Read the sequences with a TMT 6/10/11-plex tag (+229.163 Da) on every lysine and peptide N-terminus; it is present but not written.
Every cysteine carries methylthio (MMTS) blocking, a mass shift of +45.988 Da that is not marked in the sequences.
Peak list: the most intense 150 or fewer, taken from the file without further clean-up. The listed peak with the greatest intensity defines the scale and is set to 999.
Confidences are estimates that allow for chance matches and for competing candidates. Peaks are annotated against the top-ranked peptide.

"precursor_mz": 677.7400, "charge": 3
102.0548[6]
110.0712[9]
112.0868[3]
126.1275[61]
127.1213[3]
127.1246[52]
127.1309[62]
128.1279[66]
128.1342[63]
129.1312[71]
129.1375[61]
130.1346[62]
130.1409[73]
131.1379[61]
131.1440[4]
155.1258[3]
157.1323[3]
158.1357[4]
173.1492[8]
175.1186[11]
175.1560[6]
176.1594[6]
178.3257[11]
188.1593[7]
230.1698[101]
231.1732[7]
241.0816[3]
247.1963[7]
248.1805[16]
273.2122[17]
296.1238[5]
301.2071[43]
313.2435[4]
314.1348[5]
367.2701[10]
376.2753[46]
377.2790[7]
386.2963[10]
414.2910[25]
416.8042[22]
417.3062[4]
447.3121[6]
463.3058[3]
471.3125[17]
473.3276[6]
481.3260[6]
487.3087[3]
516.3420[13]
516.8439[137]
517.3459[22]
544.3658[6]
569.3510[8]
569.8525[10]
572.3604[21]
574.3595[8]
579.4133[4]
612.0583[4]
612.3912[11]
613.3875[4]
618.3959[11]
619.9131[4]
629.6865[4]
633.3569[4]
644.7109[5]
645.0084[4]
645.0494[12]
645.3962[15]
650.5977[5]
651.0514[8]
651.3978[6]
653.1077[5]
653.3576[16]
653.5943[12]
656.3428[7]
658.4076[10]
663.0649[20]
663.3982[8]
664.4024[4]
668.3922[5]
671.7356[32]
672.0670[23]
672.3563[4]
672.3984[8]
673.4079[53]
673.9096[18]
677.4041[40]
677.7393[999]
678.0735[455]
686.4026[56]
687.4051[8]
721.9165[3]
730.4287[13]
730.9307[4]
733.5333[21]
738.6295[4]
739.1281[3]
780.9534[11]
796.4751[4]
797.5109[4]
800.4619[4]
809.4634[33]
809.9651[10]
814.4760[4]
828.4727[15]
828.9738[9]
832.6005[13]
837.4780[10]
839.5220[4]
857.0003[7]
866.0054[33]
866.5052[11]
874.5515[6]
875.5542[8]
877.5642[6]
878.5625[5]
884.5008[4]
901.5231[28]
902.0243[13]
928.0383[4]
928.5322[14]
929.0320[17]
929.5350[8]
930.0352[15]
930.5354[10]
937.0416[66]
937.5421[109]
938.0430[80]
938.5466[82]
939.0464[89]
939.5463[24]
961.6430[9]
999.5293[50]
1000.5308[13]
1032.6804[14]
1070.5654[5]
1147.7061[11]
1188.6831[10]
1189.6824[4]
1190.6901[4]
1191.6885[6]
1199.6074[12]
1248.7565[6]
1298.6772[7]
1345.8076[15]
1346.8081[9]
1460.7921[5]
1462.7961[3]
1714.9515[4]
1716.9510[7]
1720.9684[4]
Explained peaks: precursor^3 (677.7393), precursor^3 13C (678.0735), y5^2 (516.8439), whole tag (230.1698), reporter (130.1409), reporter (129.1312), reporter (128.1279), reporter (128.1342), reporter (127.1309), reporter (130.1346), reporter (131.1379), reporter (126.1275), reporter (129.1375), b5 (686.4026), y8^2 (673.4079), reporter (127.1246), b8 (999.5293), y1 (376.2753), b1 (301.2071), y11^2 (809.4634), y12^2 (866.0054), precursor-H2O^3 (671.7356), b2 (414.2910), precursor-H2O^3 13C (672.0670), y3^2 (416.8042), y5^2 13C (517.3459), y2 (733.5333), b4 (572.3604), y8^2 13C (673.9096), b3 (471.3125), a1 (273.2122), y8 (1345.8076), b12^2 (828.4727), y5 (1032.6804), y9^2 (730.4287), y3 (832.6005), b8 13C (1000.5308), b10 (1199.6074), y6 (1147.7061), y12^2 13C (866.5052), y10^2 (780.9534), y2^2 (367.2701), a5 (658.4076), a2 (386.2963), y11^2 13C (809.9651), y4 (961.6430), b12^2 13C (828.9738), y8 13C (1346.8081), b5 13C (687.4051), precursor-H2O^3 13C2 (672.3984), y6^2 (574.3595), whole tag 13C (231.1732), b11 (1298.6772), y1 13C (377.2790), y12-H2O^2 (857.0003), y4^2 (481.3260), y7 (1248.7565), immonium E (102.0548), a4 (544.3658), b5-H2O (668.3922), b9 (1070.5654), internal-PTN(deam)-H2O (296.1238), internal-PTN(deam) (314.1348), reporter (131.1440), y9^2 13C (730.9307), b7 (884.5008), y11-H2O^2 (800.4619), y3^2 13C (417.3062), reporter (127.1213), y9-NH3^2 (721.9165)
Hits:
1. ALGTNPTN(deam)AEVKK, very strong, 99%
Mods: deamidation on N8
Elemental formula: C81[13C]12H158N19[15N]3O27
Calculated monoisotopic mass: 2030.1980 Da
Bond coverage: 12 of 12
Source protein: Myosin light chain 1/3, skeletal muscle isoform (Myl1, P05977)
Neutral mass: 2030.198 Da
Order not fixed by the main ion series: none

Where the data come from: Species of origin: Mus musculus. Recorded for this sample: strain: C57BL/6J; material: quadriceps muscle; extract: TiO2 phosphopeptide enrichment (acetyl-lysine flow-through); sex: female; mixed groups: young, aged, aged + Corylin, pooled reference. Protease: trypsin. Instrument: Orbitrap Fusion Lumos.